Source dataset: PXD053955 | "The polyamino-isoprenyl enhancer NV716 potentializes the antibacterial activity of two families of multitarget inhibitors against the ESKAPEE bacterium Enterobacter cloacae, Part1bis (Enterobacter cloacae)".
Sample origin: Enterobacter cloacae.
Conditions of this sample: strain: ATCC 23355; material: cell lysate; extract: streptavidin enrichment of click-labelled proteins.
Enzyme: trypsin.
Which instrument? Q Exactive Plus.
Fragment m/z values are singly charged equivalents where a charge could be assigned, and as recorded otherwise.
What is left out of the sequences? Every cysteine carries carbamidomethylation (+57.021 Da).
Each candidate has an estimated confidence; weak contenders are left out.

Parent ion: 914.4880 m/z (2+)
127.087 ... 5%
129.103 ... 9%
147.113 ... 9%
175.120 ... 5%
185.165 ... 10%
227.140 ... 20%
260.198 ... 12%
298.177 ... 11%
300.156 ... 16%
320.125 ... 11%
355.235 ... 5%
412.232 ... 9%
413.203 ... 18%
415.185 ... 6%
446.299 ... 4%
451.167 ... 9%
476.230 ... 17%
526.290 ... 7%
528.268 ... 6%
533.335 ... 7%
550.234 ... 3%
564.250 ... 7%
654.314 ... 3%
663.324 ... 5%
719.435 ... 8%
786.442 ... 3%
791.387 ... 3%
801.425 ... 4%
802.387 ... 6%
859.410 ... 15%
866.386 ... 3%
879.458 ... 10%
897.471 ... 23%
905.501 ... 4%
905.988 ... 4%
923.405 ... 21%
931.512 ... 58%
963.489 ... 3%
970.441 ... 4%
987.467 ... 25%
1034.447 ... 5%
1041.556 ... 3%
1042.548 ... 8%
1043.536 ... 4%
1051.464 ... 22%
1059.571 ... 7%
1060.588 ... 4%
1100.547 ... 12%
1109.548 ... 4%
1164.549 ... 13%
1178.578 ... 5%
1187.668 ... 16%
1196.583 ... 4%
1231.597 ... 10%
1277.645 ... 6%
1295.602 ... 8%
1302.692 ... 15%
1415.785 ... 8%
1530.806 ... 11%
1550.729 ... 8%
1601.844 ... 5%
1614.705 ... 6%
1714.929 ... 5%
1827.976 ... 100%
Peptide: [+42.0106]-AIADLDKQPDSVSSVLK
Match confidence: 99%
Modified residues: acetylation on the N-terminus | Elemental formula: C79H134N20O29 | Calculated monoisotopic mass: 1826.9626 Da | Explained intensity: 61% | Backbone bonds with an ion: 14 of 16 | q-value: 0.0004 | Observed mass: 1826.961 Da
Fragment ions:
127.087 ... 5% <?>
129.103 ... 9% <y1-H2O>
147.113 ... 9% <y1>
175.120 ... 5% <?>
185.165 ... 10% <?>
227.140 ... 20% <b2>
260.198 ... 12% <y2>
298.177 ... 11% <b3>
300.156 ... 16% <IAD internal>
320.125 ... 11% <?>
355.235 ... 5% <?>
412.232 ... 9% <?>
413.203 ... 18% <b4>
415.185 ... 6% <ADLD internal>
446.299 ... 4% <y4>
451.167 ... 9% <?>
476.230 ... 17% <?>
526.290 ... 7% <b5>
528.268 ... 6% <?>
533.335 ... 7% <y5>
550.234 ... 3% <?>
564.250 ... 7% <?>
654.314 ... 3% <?>
663.324 ... 5% <?>
719.435 ... 8% <y7>
786.442 ... 3% <?>
791.387 ... 3% <?>
801.425 ... 4% <y15 2+>
802.387 ... 6% <?>
859.410 ... 15% <?>
866.386 ... 3% <?>
879.458 ... 10% <b8-H2O>
897.471 ... 23% <b8>
905.501 ... 4% <?>
905.988 ... 4% <?>
923.405 ... 21% <?>
931.512 ... 58% <y9>
963.489 ... 3% <?>
970.441 ... 4% <?>
987.467 ... 25% <?>
1034.447 ... 5% <?>
1041.556 ... 3% <y10-H2O>
1042.548 ... 8% <y10-NH3>
1043.536 ... 4% <y10-NH3 M+1>
1051.464 ... 22% <?>
1059.571 ... 7% <y10>
1060.588 ... 4% <y10 M+1>
1100.547 ... 12% <?>
1109.548 ... 4% <b10>
1164.549 ... 13% <?>
1178.578 ... 5% <b11-H2O>
1187.668 ... 16% <y11>
1196.583 ... 4% <b11>
1231.597 ... 10% <?>
1277.645 ... 6% <b12-H2O>
1295.602 ... 8% <?>
1302.692 ... 15% <y12>
1415.785 ... 8% <y13>
1530.806 ... 11% <y14>
1550.729 ... 8% <?>
1601.844 ... 5% <y15>
1614.705 ... 6% <?>
1714.929 ... 5% <y16>
1827.976 ... 100% <precursor>